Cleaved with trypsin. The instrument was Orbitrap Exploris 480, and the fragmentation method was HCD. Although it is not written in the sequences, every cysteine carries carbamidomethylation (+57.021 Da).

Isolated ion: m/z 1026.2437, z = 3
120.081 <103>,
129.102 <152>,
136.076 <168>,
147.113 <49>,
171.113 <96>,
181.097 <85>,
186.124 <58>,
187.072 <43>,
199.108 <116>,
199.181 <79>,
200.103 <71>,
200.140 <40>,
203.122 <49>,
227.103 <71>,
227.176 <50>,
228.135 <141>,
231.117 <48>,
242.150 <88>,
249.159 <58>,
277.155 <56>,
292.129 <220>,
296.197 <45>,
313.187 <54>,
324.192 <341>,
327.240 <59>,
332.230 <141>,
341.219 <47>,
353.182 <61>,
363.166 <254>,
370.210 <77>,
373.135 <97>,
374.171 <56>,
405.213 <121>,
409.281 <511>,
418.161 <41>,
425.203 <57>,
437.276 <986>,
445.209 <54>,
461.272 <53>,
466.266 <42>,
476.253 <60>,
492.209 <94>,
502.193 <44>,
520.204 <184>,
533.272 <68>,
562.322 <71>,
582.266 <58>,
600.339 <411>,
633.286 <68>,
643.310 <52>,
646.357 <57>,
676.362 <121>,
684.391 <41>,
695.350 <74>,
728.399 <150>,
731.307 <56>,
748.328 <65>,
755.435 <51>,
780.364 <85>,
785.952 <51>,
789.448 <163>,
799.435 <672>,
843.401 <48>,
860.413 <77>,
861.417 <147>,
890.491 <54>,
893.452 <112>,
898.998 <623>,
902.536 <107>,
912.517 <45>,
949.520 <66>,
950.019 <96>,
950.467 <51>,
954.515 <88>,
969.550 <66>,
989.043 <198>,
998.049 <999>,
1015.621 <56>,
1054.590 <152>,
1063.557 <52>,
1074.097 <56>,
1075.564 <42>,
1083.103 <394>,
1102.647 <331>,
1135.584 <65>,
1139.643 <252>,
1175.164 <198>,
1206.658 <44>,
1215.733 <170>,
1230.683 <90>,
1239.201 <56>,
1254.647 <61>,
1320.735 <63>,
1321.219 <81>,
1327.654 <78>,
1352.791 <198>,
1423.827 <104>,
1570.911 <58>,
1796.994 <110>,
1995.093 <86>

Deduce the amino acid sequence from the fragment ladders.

A neutral mass of 3075.709 Da follows from the precursor at m/z 1026.2437 with charge 3+.

y series, reading in from the C-terminus, initial value water plus a proton (19.018):
y1 147.113: +128.095 = K
y3 332.230: +185.117 = tentatively G + K, order unknown
y4 461.272: +129.042 = E
y5 562.322: +101.050 = T
y6 676.362: +114.040 = N
y7 789.448: +113.086 = L/I
y8 902.536: +113.088 = L/I
y9 1015.621: +113.085 = L/I
y10 1102.647: +87.026 = S
y11 1215.733: +113.086 = L/I
y12 1352.791: +137.058 = H
y13 1423.827: +71.036 = A
y? 1796.994: +373.167 = unidentified residues
y? 1995.093: +198.099 = tentatively P + T, order unknown
Whole peptide (MH+) minus the last y ion: 1081.62 = unidentified residues

b series, reading in from the N-terminus, initial value a proton (1.007):
b? 324.192: +323.185 = unidentified residues
b? 437.276: +113.084 = L/I
b? 600.339: +163.063 = Y
b? 728.399: +128.060 = Q
b? 799.435: +71.036 = A
b? 912.517: +113.082 = L/I
b? 969.550: +57.033 = G

From b 969.550, y 1995.093 and the neutral mass: 113.08 = L/I

The steps fix <323.185>LYQALGL<198.099><373.167>AHLSLLLNTE<185.117>K, where a mass stands for residues that they leave open. L is written for L/I.

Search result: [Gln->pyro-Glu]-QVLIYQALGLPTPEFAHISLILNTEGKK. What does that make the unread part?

323.185: [Gln->pyro-Glu]-QVL, 323.185 by calculation
198.099: PT, 198.100 by calculation
373.167: PEF, 373.164 by calculation
185.117: GK, 185.116 by calculation
Total: 3075.701 Da calculated, 3075.709 Da from the precursor.

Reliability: high
Peak labels: 147.113 -> y1, 332.230 -> y3, 461.272 -> y4, 562.322 -> y5, 676.362 -> y6, 789.448 -> y7, 902.536 -> y8, 1015.621 -> y9, 1102.647 -> y10, 1215.733 -> y11, 1352.791 -> y12, 1423.827 -> y13, 785.952 -> y14^2, 1796.994 -> y16, 898.998 -> y16^2, 949.520 -> y17^2, 1995.093 -> y18, 998.049 -> y18^2, 1054.590 -> y19^2, 1083.103 -> y20^2, 1139.643 -> y21^2, 1175.164 -> y22^2, 1239.201 -> y23^2, 1320.735 -> y24^2, 324.192 -> b3, 437.276 -> b4, 600.339 -> b5, 728.399 -> b6, 799.435 -> b7, 912.517 -> b8, 969.550 -> b9, 129.102 -> y1-H2O, 890.491 -> y16-NH3^2, 989.043 -> y18-H2O^2, 1074.097 -> y20-H2O^2, 1230.683 -> y23-NH3^2, 296.197 -> a3, 409.281 -> a4, 171.113 -> int LG, 181.097 -> int PT-H2O, 186.124 -> int GK, 187.072 -> int EG, 199.108 -> int PT, 199.181 -> int LI-CO, 200.103 -> int QA, 200.140 -> int LN-CO, 227.103 -> int PE, 227.176 -> int LI, 228.135 -> int LN, 242.150 -> int ALG, 249.159 -> int IY-CO, 277.155 -> int IY, 292.129 -> int YQ, 313.187 -> int QAL, 341.219 -> int ILN, 363.166 -> int YQA, 370.210 -> int QALG, 374.171 -> int PEF, 405.213 -> int IYQ, 425.203 -> int PTPE, 445.209 -> int PEFA, 476.253 -> int IYQA, 582.266 -> int PEFAH, 643.310 -> int PTPEFA, 695.350 -> int PEFAHI, 120.081 -> immonium F, 136.076 -> immonium Y, 950.019 -> y17^2 M+1